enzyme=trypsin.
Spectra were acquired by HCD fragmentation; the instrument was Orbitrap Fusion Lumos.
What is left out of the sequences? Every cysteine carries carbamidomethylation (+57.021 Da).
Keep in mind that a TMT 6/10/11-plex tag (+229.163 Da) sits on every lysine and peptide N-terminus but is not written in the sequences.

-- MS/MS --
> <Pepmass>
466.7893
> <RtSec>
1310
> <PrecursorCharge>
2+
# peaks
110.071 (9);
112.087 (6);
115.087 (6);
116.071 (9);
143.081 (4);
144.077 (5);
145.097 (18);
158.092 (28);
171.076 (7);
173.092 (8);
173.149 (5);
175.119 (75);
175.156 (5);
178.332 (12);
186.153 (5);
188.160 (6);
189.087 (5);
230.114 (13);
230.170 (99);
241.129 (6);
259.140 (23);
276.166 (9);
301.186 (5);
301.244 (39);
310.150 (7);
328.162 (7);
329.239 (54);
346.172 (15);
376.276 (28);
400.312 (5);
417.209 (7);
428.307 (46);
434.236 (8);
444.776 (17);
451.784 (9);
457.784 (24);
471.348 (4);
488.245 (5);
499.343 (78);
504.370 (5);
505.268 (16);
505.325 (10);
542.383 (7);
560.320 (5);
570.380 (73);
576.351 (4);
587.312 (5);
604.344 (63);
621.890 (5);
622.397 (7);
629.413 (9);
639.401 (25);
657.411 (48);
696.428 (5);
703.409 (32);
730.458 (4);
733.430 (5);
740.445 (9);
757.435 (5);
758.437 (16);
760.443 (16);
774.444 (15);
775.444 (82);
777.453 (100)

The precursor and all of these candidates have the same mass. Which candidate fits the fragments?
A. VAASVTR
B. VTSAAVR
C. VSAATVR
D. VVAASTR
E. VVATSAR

Choose D, VVAASTR. How many b and y ions match? 5 for A, 3 for B, 3 for C, 10 for D and 7 for E.

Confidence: 0.99
Annotation: 112.087 Imm-R-NH3, 115.087 internal-AA-CO, 143.081 internal-AA, 158.092 y1-NH3, 171.076 internal-ST-H2O, 175.119 y1, 189.087 internal-ST, 230.114 internal-AAS, 230.170 whole tag, 259.140 y2-NH3, 276.166 y2, 301.244 a1, 329.239 b1, 346.172 y3-NH3, 400.312 a2, 417.209 y4-NH3, 428.307 b2, 434.236 y4, 457.784 precursor-H2O++, 471.348 a3, 488.245 y5-NH3, 499.343 b3, 505.268 y5, 542.383 a4, 570.380 b4, 587.312 y6-NH3, 604.344 y6, 629.413 a5, 639.401 b5-H2O, 657.411 b5, 740.445 b6-H2O